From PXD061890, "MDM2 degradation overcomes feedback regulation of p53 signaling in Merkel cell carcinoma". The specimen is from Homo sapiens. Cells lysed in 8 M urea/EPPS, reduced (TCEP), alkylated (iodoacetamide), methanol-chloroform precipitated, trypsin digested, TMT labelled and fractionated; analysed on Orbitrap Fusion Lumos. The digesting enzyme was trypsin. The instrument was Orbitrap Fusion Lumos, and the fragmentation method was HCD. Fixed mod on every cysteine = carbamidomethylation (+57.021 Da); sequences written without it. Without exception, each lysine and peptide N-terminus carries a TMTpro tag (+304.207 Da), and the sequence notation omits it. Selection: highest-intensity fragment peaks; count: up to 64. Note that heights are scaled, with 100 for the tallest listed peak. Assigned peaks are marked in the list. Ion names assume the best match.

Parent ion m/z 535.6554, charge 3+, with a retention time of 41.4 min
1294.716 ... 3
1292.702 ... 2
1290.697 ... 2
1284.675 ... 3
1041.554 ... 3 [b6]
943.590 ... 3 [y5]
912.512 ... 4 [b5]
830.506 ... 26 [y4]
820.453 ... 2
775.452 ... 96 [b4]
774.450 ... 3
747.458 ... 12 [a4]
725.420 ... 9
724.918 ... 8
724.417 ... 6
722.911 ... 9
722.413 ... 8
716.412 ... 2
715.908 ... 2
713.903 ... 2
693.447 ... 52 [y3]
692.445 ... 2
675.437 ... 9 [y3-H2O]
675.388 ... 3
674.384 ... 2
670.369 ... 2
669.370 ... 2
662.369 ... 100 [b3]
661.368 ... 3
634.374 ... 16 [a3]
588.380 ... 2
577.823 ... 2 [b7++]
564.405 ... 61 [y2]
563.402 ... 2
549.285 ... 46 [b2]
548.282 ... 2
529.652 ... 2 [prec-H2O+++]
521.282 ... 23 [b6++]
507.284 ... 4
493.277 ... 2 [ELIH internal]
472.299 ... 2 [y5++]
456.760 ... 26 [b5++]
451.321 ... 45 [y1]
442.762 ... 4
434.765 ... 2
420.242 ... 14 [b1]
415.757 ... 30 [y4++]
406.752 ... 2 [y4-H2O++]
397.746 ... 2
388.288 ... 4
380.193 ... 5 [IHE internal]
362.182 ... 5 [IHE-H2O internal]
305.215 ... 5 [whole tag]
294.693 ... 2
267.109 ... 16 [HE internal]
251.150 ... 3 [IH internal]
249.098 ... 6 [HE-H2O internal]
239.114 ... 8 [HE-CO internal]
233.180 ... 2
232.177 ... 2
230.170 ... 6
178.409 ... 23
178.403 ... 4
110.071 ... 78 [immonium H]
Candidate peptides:
#1 DELIHELK [0.99]
Calculated monoisotopic mass: 1603.9431 Da
Precursor error: +0.8 ppm
Explained intensity: 84%
Bond coverage: 7 of 7
From protein: Eukaryotic translation initiation factor 5B (EIF5B, O60841)
Location: 961-968
Precursor neutral mass: 1603.944 Da